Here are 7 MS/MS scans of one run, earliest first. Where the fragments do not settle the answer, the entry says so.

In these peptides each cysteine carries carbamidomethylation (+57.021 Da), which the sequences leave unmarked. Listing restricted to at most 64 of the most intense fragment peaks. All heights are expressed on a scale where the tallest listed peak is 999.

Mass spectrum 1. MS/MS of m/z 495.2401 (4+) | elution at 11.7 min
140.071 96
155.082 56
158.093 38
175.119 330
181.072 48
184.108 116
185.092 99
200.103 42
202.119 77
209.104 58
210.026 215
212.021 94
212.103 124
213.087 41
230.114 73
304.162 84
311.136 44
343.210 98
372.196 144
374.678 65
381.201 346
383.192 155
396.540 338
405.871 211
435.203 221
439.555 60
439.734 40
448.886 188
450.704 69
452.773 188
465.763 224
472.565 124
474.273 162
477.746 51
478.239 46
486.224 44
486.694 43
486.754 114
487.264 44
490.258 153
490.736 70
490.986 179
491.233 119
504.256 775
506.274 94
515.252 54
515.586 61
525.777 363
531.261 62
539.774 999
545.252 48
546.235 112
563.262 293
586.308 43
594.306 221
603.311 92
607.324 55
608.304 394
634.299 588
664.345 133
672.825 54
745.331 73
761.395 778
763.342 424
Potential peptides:
- RAHERDLEAHEAQMER - 0.99
Modifications: none
Formula: C79H128N30O28S
Observed mass: 1976.931 Da
Identified fragments:
140.071 96 ?
155.082 56 ?
158.093 38 y1-NH3
175.119 330 y1
181.072 48 ?
184.108 116 ?
185.092 99 ?
200.103 42 internal AQ
202.119 77 ?
209.104 58 internal AH
210.026 215 ?
212.021 94 ?
212.103 124 ?
213.087 41 ?
230.114 73 ?
304.162 84 y2
311.136 44 ?
343.210 98 ?
372.196 144 ?
374.678 65 b6-NH3++
381.201 346 ?
383.192 155 b6++
396.540 338 ?
405.871 211 b10+++
435.203 221 y3
439.555 60 ?
439.734 40 b7++
448.886 188 b11+++
450.704 69 y7++
452.773 188 ?
465.763 224 ?
472.565 124 b12+++
474.273 162 ?
477.746 51 ?
478.239 46 ?
486.224 44 y8++
486.694 43 ?
486.754 114 ?
487.264 44 ?
490.258 153 ?
490.736 70 precursor-H2O++++
490.986 179 precursor-NH3++++
491.233 119 precursor-NH3++++ 13C
504.256 775 b8++
506.274 94 ?
515.252 54 b13+++
515.586 61 b13+++ 13C
525.777 363 ?
531.261 62 b9-NH3++
539.774 999 b9++
545.252 48 y4-H2O
546.235 112 y4-NH3
563.262 293 y4
586.308 43 ?
594.306 221 ?
603.311 92 ?
607.324 55 ?
608.304 394 b10++
634.299 588 y5
664.345 133 ?
672.825 54 b11++
745.331 73 y6-H2O
761.395 778 ?
763.342 424 y6

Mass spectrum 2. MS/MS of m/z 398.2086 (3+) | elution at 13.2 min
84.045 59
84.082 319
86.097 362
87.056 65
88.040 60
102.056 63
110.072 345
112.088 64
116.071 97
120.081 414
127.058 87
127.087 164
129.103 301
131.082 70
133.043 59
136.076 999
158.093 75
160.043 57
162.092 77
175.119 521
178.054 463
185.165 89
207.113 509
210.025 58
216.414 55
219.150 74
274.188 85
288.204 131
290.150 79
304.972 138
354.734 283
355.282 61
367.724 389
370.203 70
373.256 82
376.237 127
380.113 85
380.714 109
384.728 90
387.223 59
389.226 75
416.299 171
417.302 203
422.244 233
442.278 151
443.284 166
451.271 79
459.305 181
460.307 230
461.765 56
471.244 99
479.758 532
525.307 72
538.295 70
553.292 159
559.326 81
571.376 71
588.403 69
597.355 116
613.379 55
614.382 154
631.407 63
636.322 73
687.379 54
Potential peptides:
- SFDRQGEVVR - 0.99
Modifications: none
Formula: C50H81N17O17
Observed mass: 1191.604 Da
Identified fragments:
84.045 59 E-H2O immonium
84.082 319 ?
86.097 362 ?
87.056 65 ?
88.040 60 D immonium
102.056 63 E immonium
110.072 345 ?
112.088 64 R-NH3 immonium
116.071 97 ?
120.081 414 F immonium
127.058 87 ?
127.087 164 ?
129.103 301 ?
131.082 70 ?
133.043 59 ?
136.076 999 ?
158.093 75 y1-NH3
160.043 57 ?
162.092 77 ?
175.119 521 y1
178.054 463 ?
185.165 89 ?
207.113 509 a2
210.025 58 ?
216.414 55 ?
219.150 74 ?
274.188 85 y2
288.204 131 ?
290.150 79 ?
304.972 138 ?
354.734 283 ?
355.282 61 ?
367.724 389 ?
370.203 70 ?
373.256 82 y3
376.237 127 ?
380.113 85 ?
380.714 109 ?
384.728 90 ?
387.223 59 ?
389.226 75 ?
416.299 171 ?
417.302 203 ?
422.244 233 y7++
442.278 151 ?
443.284 166 ?
451.271 79 ?
459.305 181 ?
460.307 230 ?
461.765 56 ?
471.244 99 y8-NH3++
479.758 532 y8++
525.307 72 ?
538.295 70 ?
553.292 159 y9++
559.326 81 y5
571.376 71 ?
588.403 69 ?
597.355 116 ?
613.379 55 ?
614.382 154 ?
631.407 63 ?
636.322 73 ?
687.379 54 y6

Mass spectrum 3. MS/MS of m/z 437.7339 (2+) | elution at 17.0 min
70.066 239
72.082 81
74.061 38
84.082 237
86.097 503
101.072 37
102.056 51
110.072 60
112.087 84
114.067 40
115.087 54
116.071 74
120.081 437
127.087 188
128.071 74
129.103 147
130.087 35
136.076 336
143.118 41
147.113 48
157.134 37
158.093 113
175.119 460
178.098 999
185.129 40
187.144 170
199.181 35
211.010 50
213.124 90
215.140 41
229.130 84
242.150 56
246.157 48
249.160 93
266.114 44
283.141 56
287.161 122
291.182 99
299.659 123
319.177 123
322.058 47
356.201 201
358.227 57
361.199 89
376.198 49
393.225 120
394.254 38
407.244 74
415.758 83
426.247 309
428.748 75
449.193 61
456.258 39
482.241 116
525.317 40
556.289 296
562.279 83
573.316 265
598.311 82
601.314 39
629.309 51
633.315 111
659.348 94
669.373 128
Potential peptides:
- AGLALNCR - 0.60
- another sequence or form - 0.40
Observed mass: 873.453 Da
Identified fragments:
70.066 239 ?
72.082 81 ?
74.061 38 ?
84.082 237 ?
86.097 503 L/I immonium
101.072 37 a2
102.056 51 ?
110.072 60 ?
112.087 84 R-NH3 immonium
114.067 40 ?
115.087 54 ?
116.071 74 ?
120.081 437 ?
127.087 188 ?
128.071 74 ?
129.103 147 ?
130.087 35 ?
136.076 336 ?
143.118 41 ?
147.113 48 ?
157.134 37 ?
158.093 113 y1-NH3
175.119 460 y1
178.098 999 ?
185.129 40 ?
187.144 170 ?
199.181 35 ?
211.010 50 ?
213.124 90 ?
215.140 41 ?
229.130 84 ?
242.150 56 b3
246.157 48 ?
249.160 93 ?
266.114 44 ?
283.141 56 ?
287.161 122 ?
291.182 99 ?
299.659 123 ?
319.177 123 ?
322.058 47 ?
356.201 201 ?
358.227 57 ?
361.199 89 ?
376.198 49 ?
393.225 120 ?
394.254 38 ?
407.244 74 ?
415.758 83 ?
426.247 309 ?
428.748 75 ?
449.193 61 y3
456.258 39 ?
482.241 116 ?
525.317 40 ?
556.289 296 ?
562.279 83 y4
573.316 265 ?
598.311 82 ?
601.314 39 ?
629.309 51 ?
633.315 111 y5
659.348 94 ?
669.373 128 ?

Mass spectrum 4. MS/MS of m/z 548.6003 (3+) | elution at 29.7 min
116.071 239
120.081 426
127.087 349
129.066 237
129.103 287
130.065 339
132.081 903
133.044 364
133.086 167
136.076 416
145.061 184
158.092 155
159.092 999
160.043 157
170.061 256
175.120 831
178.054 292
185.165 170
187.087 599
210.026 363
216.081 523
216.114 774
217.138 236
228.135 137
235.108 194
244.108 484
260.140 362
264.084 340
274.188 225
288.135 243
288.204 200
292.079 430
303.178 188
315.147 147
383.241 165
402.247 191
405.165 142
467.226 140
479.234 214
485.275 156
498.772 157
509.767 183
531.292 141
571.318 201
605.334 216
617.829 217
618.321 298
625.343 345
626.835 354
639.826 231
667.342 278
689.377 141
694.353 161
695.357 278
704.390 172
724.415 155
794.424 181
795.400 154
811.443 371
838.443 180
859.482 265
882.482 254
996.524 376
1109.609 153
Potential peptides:
- GWCMLNASVNQHVK - 0.99
Modifications: only the fixed ones
Formula: C70H110N22O20S2
Observed mass: 1642.779 Da
Identified fragments:
116.071 239 ?
120.081 426 ?
127.087 349 ?
129.066 237 ?
129.103 287 y1-H2O
130.065 339 ?
132.081 903 ?
133.044 364 C(cam) immonium
133.086 167 ?
136.076 416 ?
145.061 184 ?
158.092 155 ?
159.092 999 W immonium
160.043 157 ?
170.061 256 ?
175.120 831 ?
178.054 292 ?
185.165 170 ?
187.087 599 ?
210.026 363 ?
216.081 523 ?
216.114 774 a2
217.138 236 ?
228.135 137 ?
235.108 194 ?
244.108 484 b2
260.140 362 ?
264.084 340 ?
274.188 225 ?
288.135 243 ?
288.204 200 ?
292.079 430 ?
303.178 188 ?
315.147 147 ?
383.241 165 y3
402.247 191 ?
405.165 142 internal CML
467.226 140 ?
479.234 214 internal VNQH
485.275 156 ?
498.772 157 ?
509.767 183 ?
531.292 141 ?
571.318 201 ?
605.334 216 ?
617.829 217 ?
618.321 298 ?
625.343 345 y5
626.835 354 ?
639.826 231 ?
667.342 278 ?
689.377 141 ?
694.353 161 ?
695.357 278 ?
704.390 172 ?
724.415 155 y6
794.424 181 y7-NH3
795.400 154 ?
811.443 371 y7
838.443 180 ?
859.482 265 ?
882.482 254 y8
996.524 376 y9
1109.609 153 y10

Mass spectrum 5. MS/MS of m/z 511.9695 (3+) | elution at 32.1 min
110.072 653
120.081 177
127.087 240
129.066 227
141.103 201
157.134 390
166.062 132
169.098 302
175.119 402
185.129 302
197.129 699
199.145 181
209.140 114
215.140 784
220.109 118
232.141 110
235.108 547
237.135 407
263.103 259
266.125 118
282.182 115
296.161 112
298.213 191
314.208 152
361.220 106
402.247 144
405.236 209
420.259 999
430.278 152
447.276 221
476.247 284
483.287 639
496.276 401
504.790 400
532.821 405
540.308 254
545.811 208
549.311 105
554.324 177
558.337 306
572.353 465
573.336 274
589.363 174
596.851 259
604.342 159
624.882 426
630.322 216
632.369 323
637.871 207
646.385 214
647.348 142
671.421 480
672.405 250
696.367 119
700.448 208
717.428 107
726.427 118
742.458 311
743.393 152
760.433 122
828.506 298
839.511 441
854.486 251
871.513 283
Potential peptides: no confident match
Observed mass: 1532.887 Da
Some peaks fit a peptide that may have been co-isolated: IAPALQALAR [z=2] - y1 175.119, b2 185.129, b3 282.182, y4 430.278, y5 558.337, y6 671.421, y7 742.458, y8 839.511

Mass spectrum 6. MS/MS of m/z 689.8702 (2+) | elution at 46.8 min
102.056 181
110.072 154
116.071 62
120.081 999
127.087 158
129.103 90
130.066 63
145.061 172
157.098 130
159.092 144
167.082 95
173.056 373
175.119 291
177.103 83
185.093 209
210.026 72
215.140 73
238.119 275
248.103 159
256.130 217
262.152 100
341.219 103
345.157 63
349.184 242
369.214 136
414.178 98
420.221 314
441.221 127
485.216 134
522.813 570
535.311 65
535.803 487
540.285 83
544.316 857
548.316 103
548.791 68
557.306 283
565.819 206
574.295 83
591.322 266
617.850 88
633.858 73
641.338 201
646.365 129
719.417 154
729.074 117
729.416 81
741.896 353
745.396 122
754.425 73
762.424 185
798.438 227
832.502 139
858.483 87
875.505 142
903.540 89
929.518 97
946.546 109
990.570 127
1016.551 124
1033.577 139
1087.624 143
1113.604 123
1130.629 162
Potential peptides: unassigned
Observed mass: 1377.726 Da

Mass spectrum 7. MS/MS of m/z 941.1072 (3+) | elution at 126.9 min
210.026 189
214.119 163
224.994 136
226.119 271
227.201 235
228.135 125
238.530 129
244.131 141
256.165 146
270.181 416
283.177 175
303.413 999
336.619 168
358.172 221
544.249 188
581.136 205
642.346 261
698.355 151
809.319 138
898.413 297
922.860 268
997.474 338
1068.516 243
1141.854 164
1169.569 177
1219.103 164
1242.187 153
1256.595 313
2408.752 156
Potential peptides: none found
Observed mass: 2820.300 Da

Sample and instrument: The sample comes from Candidatus Nitrospira inopinata. Proteomics of the comammox bacterium Nitrospira inopinata grown on guanidine or ammonium as sole substrate. The design compares protein expression between the two substrate treatments, with replicate cultures. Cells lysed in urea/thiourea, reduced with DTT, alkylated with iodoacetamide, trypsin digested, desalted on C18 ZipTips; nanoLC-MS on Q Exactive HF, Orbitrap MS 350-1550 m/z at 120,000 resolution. Proteins were digested with trypsin. Fragmentation by HCD; spectra measured on Q Exactive HF.